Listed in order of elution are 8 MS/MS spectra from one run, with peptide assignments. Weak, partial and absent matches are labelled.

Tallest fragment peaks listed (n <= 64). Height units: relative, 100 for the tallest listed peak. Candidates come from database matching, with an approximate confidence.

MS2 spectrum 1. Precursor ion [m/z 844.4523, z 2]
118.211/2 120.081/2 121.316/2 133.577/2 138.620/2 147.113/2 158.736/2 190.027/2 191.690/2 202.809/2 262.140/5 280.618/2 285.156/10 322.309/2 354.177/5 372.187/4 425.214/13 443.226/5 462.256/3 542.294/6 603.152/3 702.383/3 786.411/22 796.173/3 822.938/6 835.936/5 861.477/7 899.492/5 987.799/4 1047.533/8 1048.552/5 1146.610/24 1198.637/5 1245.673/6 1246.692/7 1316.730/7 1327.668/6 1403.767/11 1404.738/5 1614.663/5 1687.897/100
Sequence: [+43.0058]-GALSAVVADSRGVTVDK
Match confidence: 0.85
Monoisotopic mass: 1686.8901 Da
Assigned peaks: 1687.897 is precursor, 1146.610 is y11, 425.214 is b5-H2O, 1403.767 is y14, 285.156 is b3, 1047.533 is y10, 861.477 is y8, 1316.730 is y13, 1245.673 is y12, 542.294 is b6, 443.226 is b5, 835.936 is precursor-NH3 2+, 262.140 is y2, 354.177 is b4-H2O, 372.187 is b4, 702.383 is y14 2+, 462.256 is y4, 147.113 is y1

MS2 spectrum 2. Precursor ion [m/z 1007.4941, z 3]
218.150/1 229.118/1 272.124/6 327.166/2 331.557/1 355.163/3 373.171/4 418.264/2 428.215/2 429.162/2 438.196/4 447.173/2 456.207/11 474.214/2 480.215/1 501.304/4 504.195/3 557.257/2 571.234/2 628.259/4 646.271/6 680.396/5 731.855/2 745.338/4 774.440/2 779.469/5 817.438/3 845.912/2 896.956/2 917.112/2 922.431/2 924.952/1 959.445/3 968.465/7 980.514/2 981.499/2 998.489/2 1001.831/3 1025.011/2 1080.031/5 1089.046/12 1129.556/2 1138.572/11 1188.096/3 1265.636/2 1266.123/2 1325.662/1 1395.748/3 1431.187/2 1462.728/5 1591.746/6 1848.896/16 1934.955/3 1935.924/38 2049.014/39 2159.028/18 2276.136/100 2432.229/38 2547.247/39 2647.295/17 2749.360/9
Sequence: [+43.0058]-VETTDGVVQLSGTVETQEQSDRAESIAK
Match confidence: 0.85
Monoisotopic mass: 3019.4582 Da
Assigned peaks: 2276.136 is y21, 2049.014 is y19, 2547.247 is y24, 1935.924 is y18, 2432.229 is y23, 2159.028 is y20-H2O, 1848.896 is y17, 1089.046 is y20 2+, 1138.572 is y21 2+, 456.207 is b4-H2O, 2749.360 is y26, 968.465 is y18 2+, 646.271 is b6, 1591.746 is y14, 272.124 is b2, 1080.031 is y20-H2O 2+, 1462.728 is y13, 745.338 is b7, 373.171 is b3, 628.259 is b6-H2O, 1188.096 is y22 2+, 355.163 is b3-H2O, 1001.831 is precursor-NH3 3+, 959.445 is y18-H2O 2+, 1265.636 is y24-NH3 2+, 1129.556 is y21-H2O 2+, 1431.187 is y27-NH3 2+, 774.440 is y7, 474.214 is b4, 447.173 is ETTD internal, 731.855 is y13 2+, 571.234 is b5-H2O, 418.264 is y4, 845.912 is y15 2+, 1025.011 is y19 2+, 229.118 is VE internal, 924.952 is y17 2+, 218.150 is y2

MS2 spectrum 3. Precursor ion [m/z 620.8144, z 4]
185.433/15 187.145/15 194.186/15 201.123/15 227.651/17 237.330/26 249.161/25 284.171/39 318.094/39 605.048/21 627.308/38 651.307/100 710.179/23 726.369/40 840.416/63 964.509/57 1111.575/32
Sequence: ISDDLYVFKDATGTINVDIDHK as its M+1 isotope
Match confidence: 0.90
Monoisotopic mass: 2478.2278 Da
Assigned peaks: 840.416 is y7, 726.369 is y6, 318.094 is SDD internal, 284.171 is y2, 627.308 is y5, 1111.575 is y10, 201.123 is b2

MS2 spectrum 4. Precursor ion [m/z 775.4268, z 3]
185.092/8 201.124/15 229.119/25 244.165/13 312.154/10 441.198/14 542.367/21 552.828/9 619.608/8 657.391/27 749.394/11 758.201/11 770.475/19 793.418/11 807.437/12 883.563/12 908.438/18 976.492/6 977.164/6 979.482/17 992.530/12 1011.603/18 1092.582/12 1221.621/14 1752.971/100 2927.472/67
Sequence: IDITEPSVEETVQIIN[+0.9840]GLKPK
Match confidence: 0.90
Monoisotopic mass: 2323.2523 Da
Assigned peaks: 1752.971 is y16, 657.391 is y6, 229.119 is b2, 542.367 is y5, 770.475 is y7, 201.124 is a2, 244.165 is y2, 883.563 is y8, 185.092 is PS internal

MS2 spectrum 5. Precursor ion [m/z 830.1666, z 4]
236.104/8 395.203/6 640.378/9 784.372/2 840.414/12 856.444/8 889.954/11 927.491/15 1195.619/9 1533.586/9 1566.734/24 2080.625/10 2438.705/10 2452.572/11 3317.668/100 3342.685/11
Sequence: [+43.0058]-HEGPEGQGHLGDLPVLVVNNDGIASEPVTAPR
Match confidence: 0.30
Assigned peaks: 3317.668 is precursor, 1566.734 is b15, 927.491 is y9, 840.414 is b16 2+, 889.954 is b17 2+, 640.378 is y6, 856.444 is y8

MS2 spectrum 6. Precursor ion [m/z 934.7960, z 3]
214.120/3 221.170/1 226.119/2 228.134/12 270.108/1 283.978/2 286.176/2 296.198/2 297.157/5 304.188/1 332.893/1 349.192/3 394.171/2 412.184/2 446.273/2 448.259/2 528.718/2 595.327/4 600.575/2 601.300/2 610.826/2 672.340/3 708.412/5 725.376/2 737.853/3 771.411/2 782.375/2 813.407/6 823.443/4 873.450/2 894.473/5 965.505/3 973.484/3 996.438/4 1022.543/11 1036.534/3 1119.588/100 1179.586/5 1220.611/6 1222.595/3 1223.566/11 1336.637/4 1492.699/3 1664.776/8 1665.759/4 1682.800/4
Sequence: LNIDAEVEHSDLSSATPGAADLFVMAK as its M+1 isotope
Match confidence: 0.99
Monoisotopic mass: 2800.3589 Da
Assigned peaks: 1119.588 is y11, 228.134 is b2, 1223.566 is b11, 1022.543 is y10, 1664.776 is b16-H2O, 1220.611 is y12, 708.412 is y6, 894.473 is y8, 297.157 is PGAA internal, 823.443 is y7, 1665.759 is b16-NH3, 1336.637 is b12, 1682.800 is b16, 595.327 is y5, 965.505 is y9, 1492.699 is b14-H2O, 349.192 is y3, 448.259 is y4, 782.375 is b15-H2O 2+, 610.826 is y12 2+, 226.119 is PGA internal, 412.184 is PGAAD internal

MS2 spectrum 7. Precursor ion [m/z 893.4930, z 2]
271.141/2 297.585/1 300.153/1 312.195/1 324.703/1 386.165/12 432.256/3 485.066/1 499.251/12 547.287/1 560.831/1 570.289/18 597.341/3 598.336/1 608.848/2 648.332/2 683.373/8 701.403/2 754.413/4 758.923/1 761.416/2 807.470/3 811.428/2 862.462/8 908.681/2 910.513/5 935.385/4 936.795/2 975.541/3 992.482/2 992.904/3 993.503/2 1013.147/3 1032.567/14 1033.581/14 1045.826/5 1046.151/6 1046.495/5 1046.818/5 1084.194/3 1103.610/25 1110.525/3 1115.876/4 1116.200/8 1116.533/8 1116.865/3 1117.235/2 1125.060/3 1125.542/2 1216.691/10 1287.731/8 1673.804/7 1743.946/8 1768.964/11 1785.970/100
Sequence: [+43.0058]-NIDLALAGITITDERK
Match confidence: 0.90
Monoisotopic mass: 1784.9632 Da
Assigned peaks: 1785.970 is precursor, 1103.610 is y10, 570.289 is b5, 1032.567 is y9, 499.251 is b4, 386.165 is b3, 1216.691 is y11, 1287.731 is y12, 862.462 is y7, 683.373 is b6, 754.413 is b7, 975.541 is y8, 432.256 is y3, 761.416 is y6, 648.332 is y5, 811.428 is b8, 271.141 is b2, 608.848 is y11 2+, 300.153 is DLA internal, 547.287 is y4

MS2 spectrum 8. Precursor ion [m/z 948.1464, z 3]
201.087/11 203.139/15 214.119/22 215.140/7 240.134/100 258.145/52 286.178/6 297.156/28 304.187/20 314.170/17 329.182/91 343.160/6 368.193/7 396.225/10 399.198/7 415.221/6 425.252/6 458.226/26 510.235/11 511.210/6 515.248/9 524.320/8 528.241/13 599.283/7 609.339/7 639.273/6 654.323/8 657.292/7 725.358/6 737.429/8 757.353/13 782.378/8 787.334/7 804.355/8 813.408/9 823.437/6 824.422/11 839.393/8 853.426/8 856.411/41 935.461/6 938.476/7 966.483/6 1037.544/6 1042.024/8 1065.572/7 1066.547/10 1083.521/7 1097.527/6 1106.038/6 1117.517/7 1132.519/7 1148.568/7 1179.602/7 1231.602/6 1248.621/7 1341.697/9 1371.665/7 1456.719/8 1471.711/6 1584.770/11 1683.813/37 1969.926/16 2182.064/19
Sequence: [+43.0058]-TLAEGQNVEFEIQDGQKGPAAVNVTAI
Match confidence: 0.40
Assigned peaks: 240.134 is b2-H2O, 329.182 is b3, 258.145 is b2, 856.411 is b8, 297.156 is GPAA internal, 458.226 is b4, 214.119 is NV internal, 304.187 is y3, 314.170 is LAE internal, 1969.926 is b18-H2O, 203.139 is y2, 757.353 is b7, 201.087 is AE internal, 515.248 is b5, 839.393 is b8-NH3, 1132.519 is b10, 1248.621 is y24-H2O 2+, 399.198 is GQNV internal, 343.160 is NVE internal, 286.178 is y3-H2O

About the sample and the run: The sample comes from Salmonella enterica subsp. enterica serovar Typhimurium str. 14028S. The study examines how Salmonella Typhimurium adapts its proteome to growth outside the host, combining nutrient-rich (LB) or minimal (PCN) medium with growth temperatures from 8 °C to 37 °C. Whole-cell lysates of wild-type cultures at late-log phase were analysed by label-free quantification, with three biological replicates per condition. Each lower temperature was compared with 37 °C in the same medium. Experimental condition: strain: 14028s (NCTC 12023); genotype: wild type; material: whole cell lysate; treatment: growth temperature 20 °C; medium: LB medium. Enzyme used for proteolysis: trypsin. Recorded on Q Exactive.